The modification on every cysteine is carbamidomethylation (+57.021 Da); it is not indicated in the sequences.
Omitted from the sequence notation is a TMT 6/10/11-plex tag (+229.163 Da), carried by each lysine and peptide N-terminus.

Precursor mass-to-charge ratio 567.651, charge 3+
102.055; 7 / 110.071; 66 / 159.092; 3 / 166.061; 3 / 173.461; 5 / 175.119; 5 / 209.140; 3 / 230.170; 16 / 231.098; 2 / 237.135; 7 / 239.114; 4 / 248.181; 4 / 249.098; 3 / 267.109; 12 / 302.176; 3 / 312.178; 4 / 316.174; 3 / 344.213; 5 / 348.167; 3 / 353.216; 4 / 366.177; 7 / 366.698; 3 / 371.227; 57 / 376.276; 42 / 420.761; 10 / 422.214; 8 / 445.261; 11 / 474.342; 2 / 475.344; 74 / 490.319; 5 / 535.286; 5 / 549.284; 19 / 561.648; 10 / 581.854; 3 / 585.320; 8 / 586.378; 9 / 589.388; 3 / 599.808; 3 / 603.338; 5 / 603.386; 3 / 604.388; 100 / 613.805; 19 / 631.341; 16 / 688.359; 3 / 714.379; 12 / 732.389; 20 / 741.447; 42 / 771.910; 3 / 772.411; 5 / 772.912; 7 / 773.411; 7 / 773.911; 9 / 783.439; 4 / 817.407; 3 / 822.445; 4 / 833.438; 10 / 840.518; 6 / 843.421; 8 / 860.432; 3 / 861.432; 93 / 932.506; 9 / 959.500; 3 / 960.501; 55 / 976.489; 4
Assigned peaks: y1 +K 376.276, y2 +V 475.344, y3 +E 604.388, y4 +H 741.447, y4 2+ 371.227, y5 +V 840.518, y5 2+ 420.761, b1 +N 344.213, b2 +T 445.261, b3 +W 631.341, b4 +T 732.389, b5 +E 861.432, b6 +V 960.501, b7 2+ +H 549.284, b8 2+ +E 613.805, y3-H2O 586.378, b4-H2O 714.379, b5-H2O 843.421, a5 833.438, a6 932.506, p-H2O 3+ 561.648, int VH-CO 209.140, int TE 231.098, int VH 237.135, int HE-CO 239.114, int HE-H2O 249.098, int HE 267.109, int EVH-H2O 348.167, int EVH 366.177, immonium E 102.055, immonium H 110.071, immonium W 159.092, whole tag 230.170
Proposed peptide: NTWTEVHEVK (firm)
Formula: C71[13C]8H123N17[15N]2O22
Monoisotopic mass: 1699.9299 Da
Matched intensity: 85%
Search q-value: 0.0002
Organism: Homo sapiens
Precursor neutral mass: 1699.931 Da
Order taken from the database: none

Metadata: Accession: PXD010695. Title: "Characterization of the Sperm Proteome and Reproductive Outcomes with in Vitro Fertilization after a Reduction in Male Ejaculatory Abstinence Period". Sample species: Homo sapiens. Conditions of this sample: material: sperm from semen; clinical group: normal. The digestion used trypsin. Fragmentation by HCD; spectra measured on Orbitrap Fusion.